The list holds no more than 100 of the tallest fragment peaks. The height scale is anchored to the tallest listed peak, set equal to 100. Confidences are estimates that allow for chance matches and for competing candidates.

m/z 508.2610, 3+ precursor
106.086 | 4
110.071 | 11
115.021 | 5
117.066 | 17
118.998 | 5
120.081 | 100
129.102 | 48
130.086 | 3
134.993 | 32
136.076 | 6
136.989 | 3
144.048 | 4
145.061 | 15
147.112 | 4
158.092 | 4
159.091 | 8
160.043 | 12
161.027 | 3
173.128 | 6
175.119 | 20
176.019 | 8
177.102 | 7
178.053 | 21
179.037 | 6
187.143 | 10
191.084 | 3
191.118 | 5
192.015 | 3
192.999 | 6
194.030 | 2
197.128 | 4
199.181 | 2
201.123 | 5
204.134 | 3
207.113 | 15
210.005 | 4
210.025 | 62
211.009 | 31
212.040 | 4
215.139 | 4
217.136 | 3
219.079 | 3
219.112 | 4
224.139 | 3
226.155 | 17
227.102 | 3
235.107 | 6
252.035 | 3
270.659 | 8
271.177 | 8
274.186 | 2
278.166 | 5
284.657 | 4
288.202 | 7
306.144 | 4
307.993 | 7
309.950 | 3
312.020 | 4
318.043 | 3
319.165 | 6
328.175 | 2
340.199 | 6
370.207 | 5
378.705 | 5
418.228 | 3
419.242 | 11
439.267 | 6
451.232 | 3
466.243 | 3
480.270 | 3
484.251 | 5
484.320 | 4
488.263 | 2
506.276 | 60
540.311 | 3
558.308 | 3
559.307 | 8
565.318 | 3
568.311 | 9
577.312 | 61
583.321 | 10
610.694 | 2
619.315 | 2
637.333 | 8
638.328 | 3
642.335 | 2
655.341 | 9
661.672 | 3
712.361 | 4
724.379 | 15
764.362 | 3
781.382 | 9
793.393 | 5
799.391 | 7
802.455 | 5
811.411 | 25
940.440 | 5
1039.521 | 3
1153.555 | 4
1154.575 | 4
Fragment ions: y(1)+ +R at 175.119; y(2)+ +L at 288.202; y(3)+ +M at 419.242; y(4)+ +S at 506.276; y(5)+ +A at 577.312; y(6)+ +F at 724.379; y(7)+ +S at 811.411; y(9)+ +VE at 1039.521; y(10)+ +N at 1153.555; b(2)+ +GS at 145.061; b(4)+ +PK at 370.207; b(5)+ +N at 484.251; b(6)+ +V at 583.321; b(7)+ +E at 712.361; b(8)+ +S at 799.391; y(1)-NH3+ at 158.092; y(2)-NH3+ at 271.177; y(4)-H2O+ at 488.263; y(7)-H2O+ at 793.393; b(5)-H2O+ at 466.243; b(8)-H2O+ at 781.382; a(2)+ at 117.066; internal-SM-CO at 191.084; internal-FA-CO at 191.118; internal-SF-CO at 207.113; internal-SM at 219.079; internal-FA at 219.112; internal-PK at 226.155; internal-SF at 235.107; internal-SFA at 306.144; internal-PKN at 340.199; internal-PKNV at 439.267; internal-PKNVE at 568.311; internal-PKNVES at 655.341; imm. F at 120.081
Top hit: GSPKNVESFASMLR (99%)
PTMs: none
Formula: C65H107N19O21S
Explained intensity: 51%
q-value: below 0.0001
Source protein: Small ribosomal subunit protein bS1m (MRPS28, Q9Y2Q9)
Protein positions: 72-85
Organism: Homo sapiens
Measured neutral mass: 1521.761 Da
Order not fixed by the main ion series: G1-S2, P3-K4

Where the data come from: The study covers Homo sapiens and Mus musculus. Protease for the digest: trypsin. Instrument of acquisition: Q Exactive.